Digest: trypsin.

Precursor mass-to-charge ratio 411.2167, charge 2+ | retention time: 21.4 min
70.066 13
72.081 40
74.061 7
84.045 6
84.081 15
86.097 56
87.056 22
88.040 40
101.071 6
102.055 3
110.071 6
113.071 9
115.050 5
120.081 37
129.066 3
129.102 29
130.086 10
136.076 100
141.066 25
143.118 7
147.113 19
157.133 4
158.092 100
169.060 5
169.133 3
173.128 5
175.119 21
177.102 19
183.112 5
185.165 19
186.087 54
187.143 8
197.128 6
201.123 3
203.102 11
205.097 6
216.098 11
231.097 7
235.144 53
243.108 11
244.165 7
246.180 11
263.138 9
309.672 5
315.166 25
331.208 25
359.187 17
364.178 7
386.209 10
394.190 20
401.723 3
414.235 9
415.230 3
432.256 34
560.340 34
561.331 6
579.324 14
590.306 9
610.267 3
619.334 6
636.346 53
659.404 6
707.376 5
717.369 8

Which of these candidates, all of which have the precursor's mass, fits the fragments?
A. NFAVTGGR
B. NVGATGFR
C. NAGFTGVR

Answer: C
Totals of matched b and y ions: 2 for A, 2 for B and 8 for C.

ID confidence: high, 99%
Assignments: 72.081 is imm. V | 74.061 is imm. T | 87.056 is a1 | 120.081 is imm. F | 158.092 is a2 | 169.060 is b2-NH3 | 175.119 is y1 | 186.087 is b2 | 243.108 is b3 | 309.672 is y6-H2O^2 | 331.208 is y3 | 415.230 is y4-NH3 | 432.256 is y4 | 579.324 is y5 | 636.346 is y6 | 707.376 is y7